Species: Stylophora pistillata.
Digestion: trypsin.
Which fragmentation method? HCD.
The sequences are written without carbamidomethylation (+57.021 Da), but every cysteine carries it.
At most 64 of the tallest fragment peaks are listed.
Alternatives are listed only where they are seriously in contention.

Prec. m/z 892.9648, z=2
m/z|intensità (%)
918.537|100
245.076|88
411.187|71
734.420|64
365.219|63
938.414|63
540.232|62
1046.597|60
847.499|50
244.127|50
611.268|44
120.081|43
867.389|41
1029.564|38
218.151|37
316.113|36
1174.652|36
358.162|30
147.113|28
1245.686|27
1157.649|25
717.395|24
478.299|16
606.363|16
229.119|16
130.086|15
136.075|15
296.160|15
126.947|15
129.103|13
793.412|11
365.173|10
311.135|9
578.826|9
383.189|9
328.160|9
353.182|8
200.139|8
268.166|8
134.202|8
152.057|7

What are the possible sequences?
(pyro)-QALDEAQQAIQQLFAK
Assignment confidence: 0.99

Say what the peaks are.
{"120.081": "immonium F", "129.103": "y1-H2O", "130.086": "y1-NH3", "147.113": "y1", "200.139": "y2-H2O", "218.151": "y2", "229.119": "int LD", "245.076": "int DE", "268.166": "a3", "296.160": "b3", "316.113": "int DEA", "328.160": "int AQQ", "358.162": "int LDE", "365.219": "y3", "383.189": "a4", "411.187": "b4", "478.299": "y4", "540.232": "b5", "606.363": "y5", "611.268": "b6", "717.395": "y6-NH3", "734.420": "y6", "793.412": "y14-NH3++", "847.499": "y7", "867.389": "b8", "918.537": "y8", "938.414": "b9", "1029.564": "y9-NH3", "1046.597": "y9", "1157.649": "y10-NH3", "1174.652": "y10", "1245.686": "y11"}